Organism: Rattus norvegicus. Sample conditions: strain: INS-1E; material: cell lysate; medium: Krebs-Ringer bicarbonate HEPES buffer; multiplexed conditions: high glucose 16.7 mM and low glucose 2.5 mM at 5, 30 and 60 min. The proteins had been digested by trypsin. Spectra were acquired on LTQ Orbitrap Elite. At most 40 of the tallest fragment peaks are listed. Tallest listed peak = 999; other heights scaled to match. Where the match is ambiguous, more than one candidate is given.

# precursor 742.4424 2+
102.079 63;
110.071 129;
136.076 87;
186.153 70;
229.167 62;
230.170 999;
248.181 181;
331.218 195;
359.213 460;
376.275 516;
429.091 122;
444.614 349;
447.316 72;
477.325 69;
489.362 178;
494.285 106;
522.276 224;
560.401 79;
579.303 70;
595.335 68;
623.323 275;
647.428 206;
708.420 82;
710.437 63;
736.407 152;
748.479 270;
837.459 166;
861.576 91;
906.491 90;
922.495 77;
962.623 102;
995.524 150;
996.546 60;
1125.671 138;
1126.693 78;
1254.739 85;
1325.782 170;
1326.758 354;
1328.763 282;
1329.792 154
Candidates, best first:
1. (tmt)-EYTLTSALK(tmt) (99%)
Calculated monoisotopic mass: 1482.8699 Da | Mass error: +0.2 ppm | Intensity explained: 60% | Cleavages seen: 8 of 8 | Order not shown by the fragments: none
Annotation: y1 (376.275); y2 (489.362); y3 (560.401); y4 (647.428); y5 (748.479); y8 (1125.671); b1 (359.213); b2 (522.276); b3 (623.323); b4 (736.407); b5 (837.459); b7 (995.524); a1 (331.218); a2 (494.285); a3 (595.335); immonium Y (136.076); intact tag (230.170)